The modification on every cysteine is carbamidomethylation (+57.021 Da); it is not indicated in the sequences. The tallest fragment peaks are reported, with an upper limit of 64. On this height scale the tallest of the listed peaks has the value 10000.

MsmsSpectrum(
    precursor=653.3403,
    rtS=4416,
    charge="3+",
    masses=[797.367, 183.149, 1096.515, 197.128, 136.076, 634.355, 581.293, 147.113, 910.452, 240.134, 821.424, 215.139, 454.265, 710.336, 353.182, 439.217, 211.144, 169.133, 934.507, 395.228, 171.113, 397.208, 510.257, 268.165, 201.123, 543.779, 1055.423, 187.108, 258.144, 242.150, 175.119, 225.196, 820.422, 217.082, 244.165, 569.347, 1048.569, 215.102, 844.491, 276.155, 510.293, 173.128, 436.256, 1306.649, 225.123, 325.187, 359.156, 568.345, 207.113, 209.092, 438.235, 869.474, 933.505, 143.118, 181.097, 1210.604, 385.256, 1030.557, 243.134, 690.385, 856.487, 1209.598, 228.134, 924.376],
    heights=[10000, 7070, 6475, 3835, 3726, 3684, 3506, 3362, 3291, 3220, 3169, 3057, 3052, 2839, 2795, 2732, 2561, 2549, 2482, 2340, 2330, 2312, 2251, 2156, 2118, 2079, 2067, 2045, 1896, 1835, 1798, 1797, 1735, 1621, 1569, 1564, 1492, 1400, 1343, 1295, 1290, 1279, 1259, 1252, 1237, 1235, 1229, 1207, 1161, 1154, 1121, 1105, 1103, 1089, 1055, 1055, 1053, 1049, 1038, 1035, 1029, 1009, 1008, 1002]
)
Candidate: EKPTPVPIGELSEAAYEK, very strong, 99%
PTMs: none; Chemical formula: C88H140N20O30; Calculated monoisotopic mass: 1957.0044 Da; Precursor mass error: -2.7 ppm; Intensity explained: 47%; Bond coverage: 12 of 17; From protein: Frataxin, mitochondrial (fxn, A0A8P4KC97); Protein's organism: Dicentrarchus labrax; Neutral mass: 1956.999 Da; Peptide ends: one end was not made by the enzyme; Order not fixed by the main ion series: E1-K2, P3-V6, G9-E10
Fragment annotation:
Imm-Y 136.076
y1 147.113
b2-H2O 240.134
b2 258.144
int. PIG 268.165
y2 276.155
int. SEAA 359.156
int. PTPV 395.228
int. PIGE 397.208
b4-H2O 438.235
y3 439.217
y4 510.257
int. PIGEL 510.293
y5 581.293
b6-H2O 634.355
y6 710.336
y7 797.367
b8-H2O 844.491
y8 910.452
b10-H2O 1030.557
b10 1048.569
y10 1096.515
y11 1209.598
y11 isotope 1210.604
y12 1306.649

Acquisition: Species: Dicentrarchus labrax. Conditions of this sample: material: liver; time: 85 days of feeding. Enzymatic digestion was performed using trypsin. Acquired on Q Exactive.